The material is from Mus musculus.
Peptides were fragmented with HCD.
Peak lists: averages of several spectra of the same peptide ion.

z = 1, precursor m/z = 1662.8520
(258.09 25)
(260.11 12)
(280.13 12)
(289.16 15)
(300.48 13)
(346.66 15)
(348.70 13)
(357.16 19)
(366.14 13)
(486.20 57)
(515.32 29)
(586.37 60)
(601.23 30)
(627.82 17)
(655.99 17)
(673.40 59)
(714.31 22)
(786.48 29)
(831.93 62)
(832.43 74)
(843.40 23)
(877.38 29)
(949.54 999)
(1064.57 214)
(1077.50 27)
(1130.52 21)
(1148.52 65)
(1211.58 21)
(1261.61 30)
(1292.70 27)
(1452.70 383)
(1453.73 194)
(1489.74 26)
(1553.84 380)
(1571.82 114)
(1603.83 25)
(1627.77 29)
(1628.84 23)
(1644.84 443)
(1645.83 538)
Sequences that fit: {"LPC[Carbamidomethyl]VEDYLSAILNR": "firm"}
PTMs: carbamidomethylation on C3
Monoisotopic mass: 1661.8447 Da
Backbone bonds with an ion: 10 of 13
Protein: Albumin (Alb, P07724)
Stretches of unproven order: L1-P2, V4-E5, N13-R14
Fragment matches: internal PC[Carbamidomethyl] at 258.09, internal C[Carbamidomethyl]V at 260.11, y2 at 289.16, internal PC[Carbamidomethyl]V at 357.16, internal PC[Carbamidomethyl]VE at 486.20, y4 at 515.32, y5 at 586.37, internal PC[Carbamidomethyl]VED at 601.23, y6 at 673.40, b6 at 714.31, y7 at 786.48, b7 at 877.38, y8 at 949.54, y9 at 1064.57, b9 at 1077.50, b10-18 at 1130.52, b10 at 1148.52, b11 at 1261.61, y11 at 1292.70, y12 at 1452.70, y12 iso1 at 1453.73, precursor-18 at 1644.84, precursor-17 at 1645.83